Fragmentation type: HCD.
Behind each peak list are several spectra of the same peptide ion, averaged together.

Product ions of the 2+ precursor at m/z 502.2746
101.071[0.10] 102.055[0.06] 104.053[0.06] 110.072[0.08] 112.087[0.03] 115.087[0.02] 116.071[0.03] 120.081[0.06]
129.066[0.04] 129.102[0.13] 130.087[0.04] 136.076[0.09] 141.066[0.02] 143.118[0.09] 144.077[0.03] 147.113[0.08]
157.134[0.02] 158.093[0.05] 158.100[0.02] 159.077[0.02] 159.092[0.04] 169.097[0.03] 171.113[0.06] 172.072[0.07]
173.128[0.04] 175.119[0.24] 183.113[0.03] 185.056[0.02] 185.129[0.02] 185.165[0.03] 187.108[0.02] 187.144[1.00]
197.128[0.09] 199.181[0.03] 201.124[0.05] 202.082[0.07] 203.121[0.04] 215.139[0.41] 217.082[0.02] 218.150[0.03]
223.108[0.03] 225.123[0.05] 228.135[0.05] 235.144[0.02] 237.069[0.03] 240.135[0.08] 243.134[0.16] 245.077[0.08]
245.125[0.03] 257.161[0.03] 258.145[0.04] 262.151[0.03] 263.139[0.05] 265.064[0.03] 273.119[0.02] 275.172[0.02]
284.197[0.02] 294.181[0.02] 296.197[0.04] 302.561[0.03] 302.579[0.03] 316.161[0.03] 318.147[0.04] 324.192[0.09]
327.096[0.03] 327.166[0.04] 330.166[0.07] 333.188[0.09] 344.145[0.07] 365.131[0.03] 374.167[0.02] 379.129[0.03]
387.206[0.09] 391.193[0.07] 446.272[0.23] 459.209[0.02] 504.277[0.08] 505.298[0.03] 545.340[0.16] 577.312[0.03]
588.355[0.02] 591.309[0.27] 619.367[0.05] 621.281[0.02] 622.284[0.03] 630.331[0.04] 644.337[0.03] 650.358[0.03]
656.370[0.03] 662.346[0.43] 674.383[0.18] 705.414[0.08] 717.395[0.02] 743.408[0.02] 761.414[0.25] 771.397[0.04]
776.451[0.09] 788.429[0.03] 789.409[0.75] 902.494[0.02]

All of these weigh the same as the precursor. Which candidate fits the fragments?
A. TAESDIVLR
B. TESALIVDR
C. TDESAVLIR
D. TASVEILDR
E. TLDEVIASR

E (TLDEVIASR). b and y ions matched: 2 for A, 2 for B, 3 for C, 2 for D and 11 for E.

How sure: 99%
Labelled peaks: 102.055 = E immonium, 112.087 = R-NH3 immonium, 141.066 = internal AS-H2O, 157.134 = internal IA-CO, 158.093 = y(1)-NH3, 159.077 = internal AS, 175.119 = y(1), 185.129 = internal IA, 187.144 = a(2), 197.128 = b(2)-H2O, 215.139 = b(2), 217.082 = internal DE-CO, 245.077 = internal DE, 245.125 = y(2)-NH3, 262.151 = y(2), 284.197 = internal VIA, 316.161 = y(3)-NH3, 330.166 = b(3), 333.188 = y(3), 344.145 = internal DEV, 446.272 = y(4), 459.209 = b(4), 545.340 = y(5), 656.370 = y(6)-H2O, 674.383 = y(6), 771.397 = y(7)-H2O, 789.409 = y(7), 902.494 = y(8)